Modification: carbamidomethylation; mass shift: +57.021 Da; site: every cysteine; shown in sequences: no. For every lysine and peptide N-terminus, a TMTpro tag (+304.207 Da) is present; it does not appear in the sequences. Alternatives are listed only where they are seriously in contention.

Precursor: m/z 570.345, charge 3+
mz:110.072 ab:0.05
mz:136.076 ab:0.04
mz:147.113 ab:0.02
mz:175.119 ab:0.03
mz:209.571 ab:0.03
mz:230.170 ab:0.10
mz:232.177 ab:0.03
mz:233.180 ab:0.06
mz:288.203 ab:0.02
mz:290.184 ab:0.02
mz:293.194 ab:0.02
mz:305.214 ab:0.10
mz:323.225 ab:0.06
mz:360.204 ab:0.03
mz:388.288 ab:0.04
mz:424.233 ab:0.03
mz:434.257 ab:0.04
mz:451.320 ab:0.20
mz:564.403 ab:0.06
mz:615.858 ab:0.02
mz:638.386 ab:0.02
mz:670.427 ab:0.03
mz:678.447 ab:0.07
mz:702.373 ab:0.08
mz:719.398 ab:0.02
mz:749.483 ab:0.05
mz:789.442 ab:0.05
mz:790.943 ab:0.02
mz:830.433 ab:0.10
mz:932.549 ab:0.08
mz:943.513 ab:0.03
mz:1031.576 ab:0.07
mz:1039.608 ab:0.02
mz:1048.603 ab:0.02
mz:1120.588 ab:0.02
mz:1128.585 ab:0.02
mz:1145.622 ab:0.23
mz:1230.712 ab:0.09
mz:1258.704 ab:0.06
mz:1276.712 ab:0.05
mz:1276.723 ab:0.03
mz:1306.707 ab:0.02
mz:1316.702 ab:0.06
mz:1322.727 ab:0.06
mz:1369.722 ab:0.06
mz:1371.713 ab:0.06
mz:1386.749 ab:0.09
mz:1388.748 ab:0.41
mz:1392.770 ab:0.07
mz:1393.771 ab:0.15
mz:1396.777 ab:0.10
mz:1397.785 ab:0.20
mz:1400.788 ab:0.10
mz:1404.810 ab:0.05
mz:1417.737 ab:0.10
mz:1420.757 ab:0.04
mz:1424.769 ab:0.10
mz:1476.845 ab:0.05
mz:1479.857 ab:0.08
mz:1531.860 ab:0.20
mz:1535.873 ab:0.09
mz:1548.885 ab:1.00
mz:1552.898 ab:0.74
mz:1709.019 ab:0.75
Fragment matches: {"451.320": "y1 +K", "564.403": "y2 +L", "678.447": "y3 +N", "749.483": "y4 +A", "638.386": "y8++", "434.257": "b1 +E", "719.398": "b3 +RE", "360.204": "b3++", "424.233": "b4++ +Q", "1031.576": "b6 +LA", "1145.622": "b7 +N", "1258.704": "b8 +L", "702.373": "b3-NH3", "830.433": "b4-NH3", "943.513": "b5-NH3", "1128.585": "b7-NH3", "1230.712": "a8", "1709.019": "parent", "305.214": "cleaved tag"}
Proposed peptides:
1) EREQLANLK - 99%
PTMs: only the fixed ones
Calculated monoisotopic mass: 1708.0129 Da
Matched intensity: 31%
Bonds covered: 7 of 8
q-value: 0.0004
Organism: Python bivittatus
Order not fixed by the main ion series: R2-E3

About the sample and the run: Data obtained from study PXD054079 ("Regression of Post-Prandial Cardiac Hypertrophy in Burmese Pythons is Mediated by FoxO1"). Origin (species): Python bivittatus. Experimental condition: material: heart ventricle tissue; mixed: pooled feeding timepoints (TMT multiplex). The peptides result from digestion with trypsin. Mass spectrometer used: Q Exactive HF-X. These are deconvoluted peaks, so an ion of higher charge, the precursor included, can appear at its 1+ m/z.